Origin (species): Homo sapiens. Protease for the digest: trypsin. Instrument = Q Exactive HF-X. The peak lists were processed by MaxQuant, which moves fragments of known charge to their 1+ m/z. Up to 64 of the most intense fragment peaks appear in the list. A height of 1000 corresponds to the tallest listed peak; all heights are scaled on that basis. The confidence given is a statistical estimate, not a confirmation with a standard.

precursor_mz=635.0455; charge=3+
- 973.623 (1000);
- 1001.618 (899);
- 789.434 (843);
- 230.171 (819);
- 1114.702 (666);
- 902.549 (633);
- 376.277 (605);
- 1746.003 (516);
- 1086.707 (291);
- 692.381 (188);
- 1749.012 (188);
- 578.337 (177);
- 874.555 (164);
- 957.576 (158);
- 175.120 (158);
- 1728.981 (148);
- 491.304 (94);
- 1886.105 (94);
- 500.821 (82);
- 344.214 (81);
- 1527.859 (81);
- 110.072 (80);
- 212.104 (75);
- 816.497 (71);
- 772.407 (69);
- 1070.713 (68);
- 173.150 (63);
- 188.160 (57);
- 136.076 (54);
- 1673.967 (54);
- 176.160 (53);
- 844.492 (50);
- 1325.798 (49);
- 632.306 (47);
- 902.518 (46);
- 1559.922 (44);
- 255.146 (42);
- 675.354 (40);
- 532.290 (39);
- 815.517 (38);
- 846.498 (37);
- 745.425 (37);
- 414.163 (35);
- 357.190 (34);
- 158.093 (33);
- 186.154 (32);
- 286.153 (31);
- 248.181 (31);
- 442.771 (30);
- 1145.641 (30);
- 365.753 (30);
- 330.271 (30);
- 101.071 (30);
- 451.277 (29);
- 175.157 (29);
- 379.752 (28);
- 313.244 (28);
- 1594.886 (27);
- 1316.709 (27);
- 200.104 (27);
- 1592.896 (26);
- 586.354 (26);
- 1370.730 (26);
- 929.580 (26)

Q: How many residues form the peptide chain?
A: A total of 12 residues.

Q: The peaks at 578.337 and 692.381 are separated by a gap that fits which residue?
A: A difference of 114.044 is observed; it matches asparagine (N), residue mass 114.043.

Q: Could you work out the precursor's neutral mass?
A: 1902.115 Da [(m/z − 1.00728) × 3].

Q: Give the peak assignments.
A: 376.28 = y(1) +K[TMT6plex], 491.30 = y(2) +D, 578.34 = y(3) +S, 692.38 = y(4) +N, 789.43 = y(5) +P, 902.52 = y(6) +L, 1145.64 = y(9) +GSV, 1559.92 = y(11) +GK[TMT6plex], 344.21 = b(1) +[TMT6plex]-N, 379.75 = b(3)++ +GK[TMT6plex], 815.52 = b(4) +G, 902.55 = b(5) +S, 1001.62 = b(6) +V, 1114.70 = b(7) +L, 1325.80 = b(9) +PN, 1527.86 = b(11) +SD, 675.35 = y(4)-NH3, 772.41 = y(5)-NH3, 442.77 = b(5)-H2O++, 874.56 = a(5), 973.62 = a(6), 1086.71 = a(7), 212.10 = PN internal, 414.16 = PNSD internal, 230.17 = cleaved tag

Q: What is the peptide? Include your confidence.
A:
  [TMT6plex]-NGK[TMT6plex]GSVLPNSDK[TMT6plex] [secure, 99%]

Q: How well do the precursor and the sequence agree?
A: That is an error of +0.2 ppm, since the calculated m/z is 635.0454.

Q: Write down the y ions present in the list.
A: y1, y2, y3, y4, y5, y6, y9 and y11.

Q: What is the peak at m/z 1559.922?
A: Ion y(11) is the peak at m/z 1559.922: the last 11 residues (GKGSVLPNSDK), charge 1+.

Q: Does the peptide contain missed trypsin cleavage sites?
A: 1 in total, after K3.